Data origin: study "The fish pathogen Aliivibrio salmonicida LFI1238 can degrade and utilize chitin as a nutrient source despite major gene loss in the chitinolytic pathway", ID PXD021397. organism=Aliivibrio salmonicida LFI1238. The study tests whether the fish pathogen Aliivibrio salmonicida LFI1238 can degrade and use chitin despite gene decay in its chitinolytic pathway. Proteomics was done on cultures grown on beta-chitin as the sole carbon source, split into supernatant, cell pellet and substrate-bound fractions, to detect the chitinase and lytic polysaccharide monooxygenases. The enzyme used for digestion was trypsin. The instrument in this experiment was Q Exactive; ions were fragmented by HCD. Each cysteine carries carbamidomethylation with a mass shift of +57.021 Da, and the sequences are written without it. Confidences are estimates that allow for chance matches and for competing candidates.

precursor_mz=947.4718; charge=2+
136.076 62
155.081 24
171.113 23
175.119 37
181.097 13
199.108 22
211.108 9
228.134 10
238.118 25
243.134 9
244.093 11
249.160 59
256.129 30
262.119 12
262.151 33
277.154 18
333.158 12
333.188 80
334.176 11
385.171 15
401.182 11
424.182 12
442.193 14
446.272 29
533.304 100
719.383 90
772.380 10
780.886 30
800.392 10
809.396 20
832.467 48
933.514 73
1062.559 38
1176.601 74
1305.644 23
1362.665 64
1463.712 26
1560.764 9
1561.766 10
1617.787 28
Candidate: IYGPTGENETLWSIASR
Conf.: 99%
Mods: none | Theoretical neutral mass: 1892.9268 Da | Precursor error: +1.2 ppm | Cleavages seen: 15 of 16 | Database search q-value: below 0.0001 | Precursor neutral mass: 1892.929 Da
Ions assigned: 175.119 = y1 +R, 262.151 = y2 +S, 333.188 = y3 +A, 446.272 = y4 +I, 533.304 = y5 +S, 719.383 = y6 +W, 832.467 = y7 +L, 933.514 = y8 +T, 1062.559 = y9 +E, 1176.601 = y10 +N, 1305.644 = y11 +E, 1362.665 = y12 +G, 1463.712 = y13 +T, 1560.764 = y14 +P, 780.886 = y14++, 1617.787 = y15 +G, 809.396 = y15++, 277.154 = b2 +IY, 334.176 = b3 +G, 1561.766 = b14, 800.392 = y15-H2O++, 249.160 = a2, 155.081 = int GP, 171.113 = int PT-CO, 181.097 = int PT-H2O, 199.108 = int PT, 238.118 = int GPT-H2O, 244.093 = int EN, 256.129 = int GPT, 385.171 = int PTGE, 136.076 = immonium Y